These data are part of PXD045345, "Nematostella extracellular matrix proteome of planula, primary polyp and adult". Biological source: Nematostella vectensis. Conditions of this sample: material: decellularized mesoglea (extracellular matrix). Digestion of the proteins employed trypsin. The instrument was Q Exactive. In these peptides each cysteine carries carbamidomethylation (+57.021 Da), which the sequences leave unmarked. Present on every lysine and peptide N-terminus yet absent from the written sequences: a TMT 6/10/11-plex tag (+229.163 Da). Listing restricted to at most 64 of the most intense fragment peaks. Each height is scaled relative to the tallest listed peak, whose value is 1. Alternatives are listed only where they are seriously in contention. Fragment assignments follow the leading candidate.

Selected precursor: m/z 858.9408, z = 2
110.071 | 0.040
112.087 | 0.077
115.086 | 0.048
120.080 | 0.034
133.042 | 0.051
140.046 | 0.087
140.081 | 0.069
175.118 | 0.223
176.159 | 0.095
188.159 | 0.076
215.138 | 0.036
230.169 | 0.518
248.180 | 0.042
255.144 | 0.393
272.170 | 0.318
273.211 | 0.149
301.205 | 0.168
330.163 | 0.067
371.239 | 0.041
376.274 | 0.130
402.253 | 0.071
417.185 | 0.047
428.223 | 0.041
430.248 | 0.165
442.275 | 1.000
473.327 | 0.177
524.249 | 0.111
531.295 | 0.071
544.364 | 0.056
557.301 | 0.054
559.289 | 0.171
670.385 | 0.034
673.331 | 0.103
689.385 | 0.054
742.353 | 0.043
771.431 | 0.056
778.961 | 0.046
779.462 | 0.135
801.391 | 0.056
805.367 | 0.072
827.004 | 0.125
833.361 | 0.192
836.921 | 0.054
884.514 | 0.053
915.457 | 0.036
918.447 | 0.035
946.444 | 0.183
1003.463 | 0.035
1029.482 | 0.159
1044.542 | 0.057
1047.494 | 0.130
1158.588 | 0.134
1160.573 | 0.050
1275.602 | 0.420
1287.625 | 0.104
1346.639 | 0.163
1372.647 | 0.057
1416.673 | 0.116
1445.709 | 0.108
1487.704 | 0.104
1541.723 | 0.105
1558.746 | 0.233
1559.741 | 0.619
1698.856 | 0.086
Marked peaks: 175.118 -> y1 +R | 272.170 -> y2 +P | 371.239 -> y3 +V | 442.275 -> y4 +A | 557.301 -> y5 +D | 670.385 -> y6 +L | 771.431 -> y7 +T | 884.514 -> y8 +L | 1044.542 -> y9 +C | 1158.588 -> y10 +N | 1287.625 -> y11 +E | 1416.673 -> y12 +E | 301.205 -> b1 +A | 430.248 -> b2 +E | 559.289 -> b3 +E | 673.331 -> b4 +N | 833.361 -> b5 +C | 946.444 -> b6 +L | 1047.494 -> b7 +T | 1160.573 -> b8 +L | 1275.602 -> b9 +D | 1346.639 -> b10 +A | 1445.709 -> b11 +V | 255.144 -> y2-NH3 | 1029.482 -> b7-H2O | 273.211 -> a1 | 402.253 -> a2 | 531.295 -> a3 | 805.367 -> a5 | 918.447 -> a6 | 215.138 -> int(LT) | 330.163 -> int(TLD) | 112.087 -> imm. R-NH3 | 133.042 -> imm. C(cam) | 230.169 -> whole tag
Putative IDs:
1. AEENCLTLDAVPR, probability 0.99
Modified residues: only the fixed ones
Calculated mass: 1715.8715 Da
Mass error: -2.6 ppm
Share of listed intensity explained: 67%
Cleavages seen: 12 of 12
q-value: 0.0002
Protein match: Leucine-rich repeat-containing protein 57 (NEMVEDRAFT_v1g172905, A7SPM2)
Protein positions: 183-195
Taxon: Nematostella vectensis
Order not fixed by the main ion series: none